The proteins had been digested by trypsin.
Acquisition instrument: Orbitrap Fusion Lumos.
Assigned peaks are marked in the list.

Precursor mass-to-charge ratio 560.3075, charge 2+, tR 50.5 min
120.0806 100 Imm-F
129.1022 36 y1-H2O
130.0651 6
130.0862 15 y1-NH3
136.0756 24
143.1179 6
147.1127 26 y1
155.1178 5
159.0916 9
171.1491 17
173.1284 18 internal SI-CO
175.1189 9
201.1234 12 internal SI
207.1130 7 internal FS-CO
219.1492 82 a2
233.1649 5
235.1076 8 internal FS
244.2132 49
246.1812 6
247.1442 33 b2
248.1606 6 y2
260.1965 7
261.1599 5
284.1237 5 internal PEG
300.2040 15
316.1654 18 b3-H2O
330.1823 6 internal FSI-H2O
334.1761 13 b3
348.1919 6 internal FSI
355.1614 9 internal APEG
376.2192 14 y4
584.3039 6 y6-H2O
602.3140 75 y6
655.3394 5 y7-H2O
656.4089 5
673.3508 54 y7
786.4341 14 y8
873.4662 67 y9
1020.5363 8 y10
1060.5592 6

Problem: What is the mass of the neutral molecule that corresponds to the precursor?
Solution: Take the m/z, subtract 1.00728, multiply what remains by 2, and you get 1118.600 Da.

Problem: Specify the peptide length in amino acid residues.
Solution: 11 amino acid residues.

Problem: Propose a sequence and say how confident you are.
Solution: {"VFSIAPEGATK": "firm, 99%"}

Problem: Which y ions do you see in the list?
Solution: y1, y2, y4, y6, y7, y8, y9 and y10.

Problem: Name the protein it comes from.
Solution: Coronin (EHI_082080, C4M5U0), residues 545 to 555.

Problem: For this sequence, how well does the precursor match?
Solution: The m/z should be 560.3059 in theory, so the error is +2.9 ppm.